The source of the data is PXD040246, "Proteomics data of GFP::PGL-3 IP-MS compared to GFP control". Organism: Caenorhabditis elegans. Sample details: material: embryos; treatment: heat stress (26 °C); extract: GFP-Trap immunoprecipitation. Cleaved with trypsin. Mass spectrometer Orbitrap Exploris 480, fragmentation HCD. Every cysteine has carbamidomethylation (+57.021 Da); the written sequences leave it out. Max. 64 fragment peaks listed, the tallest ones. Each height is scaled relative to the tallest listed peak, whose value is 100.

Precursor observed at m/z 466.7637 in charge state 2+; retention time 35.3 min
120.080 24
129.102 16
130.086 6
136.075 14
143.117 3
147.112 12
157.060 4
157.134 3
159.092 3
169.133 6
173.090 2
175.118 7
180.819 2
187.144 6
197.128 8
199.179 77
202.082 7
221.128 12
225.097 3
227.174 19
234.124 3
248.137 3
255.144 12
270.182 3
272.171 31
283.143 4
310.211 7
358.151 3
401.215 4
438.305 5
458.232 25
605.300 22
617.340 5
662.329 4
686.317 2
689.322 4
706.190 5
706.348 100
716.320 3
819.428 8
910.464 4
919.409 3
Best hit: LITFGEPR
ID confidence: 99%
Not ruled out: nothing close
Mods: none
Formula: C43H69N11O12
Calculated mass: 931.5127 Da
Cleavages seen: 7 of 7
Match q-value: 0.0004
Source protein: Fungal lipase-type domain-containing protein (CELE_K08B12.1, O01584)
Position in protein: 256-263
Residues whose order the peaks leave open: none
Peak assignments: immonium F (120.080) | y1 (175.118) | a2 (199.179) | b2 (227.174) | y2-NH3 (255.144) | y2 (272.171) | b3-H2O (310.211) | y3 (401.215) | y4 (458.232) | y5 (605.300) | y6-NH3 (689.322) | y6 (706.348) | y7 (819.428)